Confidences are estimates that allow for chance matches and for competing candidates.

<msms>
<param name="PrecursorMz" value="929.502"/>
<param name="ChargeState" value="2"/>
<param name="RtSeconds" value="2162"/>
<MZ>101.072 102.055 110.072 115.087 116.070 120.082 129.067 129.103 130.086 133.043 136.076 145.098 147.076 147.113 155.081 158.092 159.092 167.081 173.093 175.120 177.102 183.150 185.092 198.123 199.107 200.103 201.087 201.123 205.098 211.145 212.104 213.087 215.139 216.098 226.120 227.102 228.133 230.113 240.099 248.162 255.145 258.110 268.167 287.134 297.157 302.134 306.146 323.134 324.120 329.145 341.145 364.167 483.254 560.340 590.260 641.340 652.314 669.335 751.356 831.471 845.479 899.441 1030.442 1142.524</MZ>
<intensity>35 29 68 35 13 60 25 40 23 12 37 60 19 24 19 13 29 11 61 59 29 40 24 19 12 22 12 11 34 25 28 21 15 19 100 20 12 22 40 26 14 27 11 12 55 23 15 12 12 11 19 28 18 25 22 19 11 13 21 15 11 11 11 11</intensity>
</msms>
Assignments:
ion	m/z
y1 +K	147.113
y2 +T	248.162
y5 +AQL	560.340
y7 +WV	845.479
b2 +TA	173.093
b3 +E	302.134
b9	899.441
y1-H2O	129.103
y1-NH3	130.086
b2-H2O	155.081
a2	145.098
imm Q	101.072
imm E	102.055
imm W	159.092
Peptide call: TAEQTPLSANWVAQLTK
Confidence: 90%
Other contenders: -
Molecular formula: C82H132N22O27
Monoisotopic mass: 1856.9632 Da
Bond coverage: 7 of 16

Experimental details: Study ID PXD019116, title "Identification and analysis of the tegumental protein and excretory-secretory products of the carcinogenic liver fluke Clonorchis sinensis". The study's record names Rattus norvegicus and Clonorchis sinensis. Sample conditions: time: adult stage. Protease: trypsin. Mass spectrometer: LTQ Orbitrap Elite.